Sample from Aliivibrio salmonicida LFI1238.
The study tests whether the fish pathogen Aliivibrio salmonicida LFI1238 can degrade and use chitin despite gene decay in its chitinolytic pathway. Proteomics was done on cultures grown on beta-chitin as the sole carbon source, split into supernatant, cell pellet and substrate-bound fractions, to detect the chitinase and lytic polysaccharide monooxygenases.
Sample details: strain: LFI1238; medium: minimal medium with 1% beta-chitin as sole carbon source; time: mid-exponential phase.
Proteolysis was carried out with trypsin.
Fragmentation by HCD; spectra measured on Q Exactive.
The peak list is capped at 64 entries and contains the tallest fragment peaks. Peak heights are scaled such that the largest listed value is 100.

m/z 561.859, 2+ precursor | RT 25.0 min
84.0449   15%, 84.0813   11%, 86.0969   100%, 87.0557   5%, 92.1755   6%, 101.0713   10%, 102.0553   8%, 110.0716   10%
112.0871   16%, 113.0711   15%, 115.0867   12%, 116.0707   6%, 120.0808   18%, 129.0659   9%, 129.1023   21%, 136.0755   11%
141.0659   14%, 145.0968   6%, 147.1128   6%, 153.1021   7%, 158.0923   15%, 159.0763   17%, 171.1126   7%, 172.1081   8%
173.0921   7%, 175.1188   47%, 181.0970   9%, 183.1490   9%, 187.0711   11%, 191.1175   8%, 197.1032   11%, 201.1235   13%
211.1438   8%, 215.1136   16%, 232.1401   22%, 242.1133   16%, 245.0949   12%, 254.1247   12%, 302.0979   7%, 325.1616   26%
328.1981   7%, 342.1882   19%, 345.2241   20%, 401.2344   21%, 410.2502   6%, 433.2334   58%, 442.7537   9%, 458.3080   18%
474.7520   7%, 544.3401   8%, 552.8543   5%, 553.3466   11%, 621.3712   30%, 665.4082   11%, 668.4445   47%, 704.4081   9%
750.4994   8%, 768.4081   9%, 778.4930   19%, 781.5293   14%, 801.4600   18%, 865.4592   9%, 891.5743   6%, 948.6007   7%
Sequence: AGGRIPLIIGR
P(correct): 99%
Modifications: none
Formula: C50H91N17O12
Theoretical neutral mass: 1121.7033 Da
Matched intensity: 49%
Backbone bonds with an ion: 7 of 10
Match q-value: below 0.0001
Order taken from the database: A1-G2, G3-R4, P6-L7
Identified fragments:
m/z 86.0969: immonium L/I
m/z 175.1188: y1
m/z 668.4445: y6
m/z 325.1616: b4-NH3
m/z 232.1401: y2
m/z 345.2241: y3
m/z 342.1882: b4
m/z 778.4930: b8
m/z 458.3080: y4
m/z 112.0871: immonium R-NH3
m/z 215.1136: y2-NH3
m/z 158.0923: a3
m/z 781.5293: y7
m/z 665.4082: b7
m/z 553.3466: precursor-NH3++
m/z 101.0713: a2
m/z 129.0659: b2
m/z 183.1490: int IP-CO
m/z 211.1438: int IP
m/z 750.4994: a8
m/z 171.1126: int IG
m/z 328.1981: y3-NH3
m/z 948.6007: b10
m/z 891.5743: b9
m/z 552.8543: precursor-H2O++